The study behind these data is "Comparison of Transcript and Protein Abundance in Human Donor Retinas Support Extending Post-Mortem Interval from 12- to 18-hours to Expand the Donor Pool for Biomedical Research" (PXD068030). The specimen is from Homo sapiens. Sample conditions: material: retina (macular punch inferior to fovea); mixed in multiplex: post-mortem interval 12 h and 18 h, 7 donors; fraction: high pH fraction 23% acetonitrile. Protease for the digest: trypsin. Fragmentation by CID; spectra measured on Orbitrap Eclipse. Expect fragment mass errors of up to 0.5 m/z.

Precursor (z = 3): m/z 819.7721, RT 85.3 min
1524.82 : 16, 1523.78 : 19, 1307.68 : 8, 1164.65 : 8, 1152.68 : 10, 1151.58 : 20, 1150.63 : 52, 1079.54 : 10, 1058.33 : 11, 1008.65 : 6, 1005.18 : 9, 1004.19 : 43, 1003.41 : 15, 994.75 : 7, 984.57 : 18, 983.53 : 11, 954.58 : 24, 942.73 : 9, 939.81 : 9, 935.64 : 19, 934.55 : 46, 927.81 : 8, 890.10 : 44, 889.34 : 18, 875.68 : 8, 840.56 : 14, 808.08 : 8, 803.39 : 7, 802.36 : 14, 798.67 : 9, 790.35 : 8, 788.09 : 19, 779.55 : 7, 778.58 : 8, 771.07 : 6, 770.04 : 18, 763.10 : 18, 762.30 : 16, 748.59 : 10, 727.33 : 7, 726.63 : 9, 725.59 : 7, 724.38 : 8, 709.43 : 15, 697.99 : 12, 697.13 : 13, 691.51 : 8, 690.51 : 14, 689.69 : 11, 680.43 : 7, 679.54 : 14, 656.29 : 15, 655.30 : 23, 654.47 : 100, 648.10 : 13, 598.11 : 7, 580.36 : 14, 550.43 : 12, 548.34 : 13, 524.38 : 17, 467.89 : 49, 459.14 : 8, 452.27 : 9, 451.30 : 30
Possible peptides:
* WHLLSELEAAPYLPQEEK(+304.21) (prob. 99%)
Chemical formula: C108[13C]7H174N24[15N]2O33 | Matched intensity: 52% | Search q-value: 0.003 | From protein: General transcription factor 3C polypeptide 2 (GTF3C2, Q8WUA4)
What each peak is:
451.30  y1
580.36  y2
709.43  y3
934.55  y5
467.89  y5 2+
524.38  y6 2+
1307.68  y8
654.47  y8 2+
790.35  y11 2+
954.58  y14 2+
550.43  b4
1008.65  b8
1079.54  b9
1150.63  b10
1523.78  b13
762.30  b13 2+
939.81  b16 2+
1004.19  b17 2+
452.27  y1 13C
935.64  y5 13C
1151.58  b10 13C
1524.82  b13 13C